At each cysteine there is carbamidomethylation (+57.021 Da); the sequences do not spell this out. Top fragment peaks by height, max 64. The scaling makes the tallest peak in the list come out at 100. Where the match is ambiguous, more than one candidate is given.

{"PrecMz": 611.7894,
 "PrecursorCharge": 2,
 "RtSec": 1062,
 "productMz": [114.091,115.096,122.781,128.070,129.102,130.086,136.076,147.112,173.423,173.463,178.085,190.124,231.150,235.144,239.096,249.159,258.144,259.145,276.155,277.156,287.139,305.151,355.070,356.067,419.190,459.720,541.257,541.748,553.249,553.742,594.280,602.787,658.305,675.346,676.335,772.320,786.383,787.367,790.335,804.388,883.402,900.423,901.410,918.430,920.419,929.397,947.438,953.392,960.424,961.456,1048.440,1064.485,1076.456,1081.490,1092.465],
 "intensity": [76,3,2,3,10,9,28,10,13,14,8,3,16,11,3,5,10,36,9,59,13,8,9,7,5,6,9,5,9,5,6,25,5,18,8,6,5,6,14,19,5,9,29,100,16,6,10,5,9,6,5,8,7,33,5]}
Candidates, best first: {"[+42.0106]-VYNENREEK": "medium, 80%"}
Precursor neutral mass: 1221.564 Da
Fragment annotation: y1 at 147.112 | y2 at 276.155 | y5 at 675.346 | y6 at 804.388 | y7 at 918.430 | y7++ at 459.720 | y8 at 1081.490 | y8++ at 541.257 | b2 at 305.151 | b3 at 419.190 | b7 at 947.438 | b8 at 1076.456 | y1-H2O at 129.102 | y1-NH3 at 130.086 | y2-H2O at 258.144 | y5-NH3 at 658.305 | y6-H2O at 786.383 | y6-NH3 at 787.367 | y7-H2O at 900.423 | y7-NH3 at 901.410 | y8-NH3 at 1064.485 | b2-H2O at 287.139 | b7-H2O at 929.397 | a1 at 114.091 | a2 at 277.156 | p-H2O++ at 602.787 | imm. Y at 136.076 | a1 iso1 at 115.096

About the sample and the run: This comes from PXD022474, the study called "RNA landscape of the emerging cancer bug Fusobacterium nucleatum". Sample source (organism): Fusobacterium nucleatum subsp. nucleatum ATCC 23726. Sample details: strain: ATCC 23726. Digestion was done with trypsin. The peptide ions were fragmented by HCD; the mass spectrometer was Orbitrap Fusion.